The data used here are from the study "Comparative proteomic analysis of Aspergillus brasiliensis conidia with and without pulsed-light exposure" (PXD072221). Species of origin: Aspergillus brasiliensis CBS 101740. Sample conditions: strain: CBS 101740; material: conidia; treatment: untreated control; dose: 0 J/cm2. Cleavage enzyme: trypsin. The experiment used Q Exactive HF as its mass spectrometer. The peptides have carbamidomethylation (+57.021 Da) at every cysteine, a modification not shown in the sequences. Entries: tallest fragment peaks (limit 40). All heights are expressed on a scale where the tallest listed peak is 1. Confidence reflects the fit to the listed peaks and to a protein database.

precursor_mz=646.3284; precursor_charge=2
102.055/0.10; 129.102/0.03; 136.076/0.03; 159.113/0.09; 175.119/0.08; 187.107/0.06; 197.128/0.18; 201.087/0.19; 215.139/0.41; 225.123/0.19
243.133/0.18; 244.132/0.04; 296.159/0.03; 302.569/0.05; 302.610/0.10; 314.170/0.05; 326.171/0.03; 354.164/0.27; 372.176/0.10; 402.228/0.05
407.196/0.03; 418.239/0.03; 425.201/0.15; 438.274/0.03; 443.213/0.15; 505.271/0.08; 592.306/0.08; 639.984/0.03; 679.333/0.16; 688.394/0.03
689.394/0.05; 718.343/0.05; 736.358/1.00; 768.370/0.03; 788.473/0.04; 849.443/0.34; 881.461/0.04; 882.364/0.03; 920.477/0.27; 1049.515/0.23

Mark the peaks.
175.119,y1
418.239,y4
505.271,y5
592.306,y6
679.333,y7
736.358,y8
849.443,y9
920.477,y10
1049.515,y11
243.133,b2
372.176,b3
443.213,b4
718.343,y8-H2O
225.123,b2-H2O
354.164,b3-H2O
425.201,b4-H2O
102.055,a1
215.139,a2
159.113,internal-SV-CO
187.107,internal-SV
201.087,internal-EA
296.159,internal-IEA-H2O
314.170,internal-IEA

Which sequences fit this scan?
- EIEALGSSSGSVR (0.99)

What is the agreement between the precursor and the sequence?
The computed m/z is 646.3281; the error is therefore +0.5 ppm.

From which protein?
Peptidyl-prolyl cis-trans isomerase (ASPBRDRAFT_42598, A0A1L9UMX5), residues 149 to 161.